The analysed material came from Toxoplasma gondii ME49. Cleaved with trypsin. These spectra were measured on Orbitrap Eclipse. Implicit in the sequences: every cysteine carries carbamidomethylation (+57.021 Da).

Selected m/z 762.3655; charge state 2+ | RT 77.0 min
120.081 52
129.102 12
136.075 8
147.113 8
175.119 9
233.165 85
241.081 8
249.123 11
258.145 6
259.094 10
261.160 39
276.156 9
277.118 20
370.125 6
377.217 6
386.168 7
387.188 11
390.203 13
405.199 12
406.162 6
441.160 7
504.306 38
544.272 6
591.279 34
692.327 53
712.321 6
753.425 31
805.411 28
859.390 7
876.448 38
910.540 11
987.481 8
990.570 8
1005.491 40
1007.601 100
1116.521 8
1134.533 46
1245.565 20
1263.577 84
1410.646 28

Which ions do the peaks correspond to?
y1 +K (147.113), y2 +E (276.156), y3 +E (405.199), y4 +W (591.279), y5 +T (692.327), y6 +L (805.411), y7 +A (876.448), y8 +E (1005.491), y9 +E (1134.533), y10 +E (1263.577), y11 +F (1410.646), b2 +IF (261.160), b3 +E (390.203), y1-H2O (129.102), y2-H2O (258.145), y3-H2O (387.188), y8-H2O (987.481), y9-H2O (1116.521), y10-H2O (1245.565), a2 (233.165), internal EE-H2O (241.081), internal FE-CO (249.123), internal EE (259.094), internal FE (277.118), internal FEE (406.162), F immonium (120.081)

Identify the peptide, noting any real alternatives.
IFEEEALTWEEK (confident, 99%)

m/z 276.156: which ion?
The peak at m/z 276.156 is the ion y2, which here means the last 2 residues (EK), charge 1+.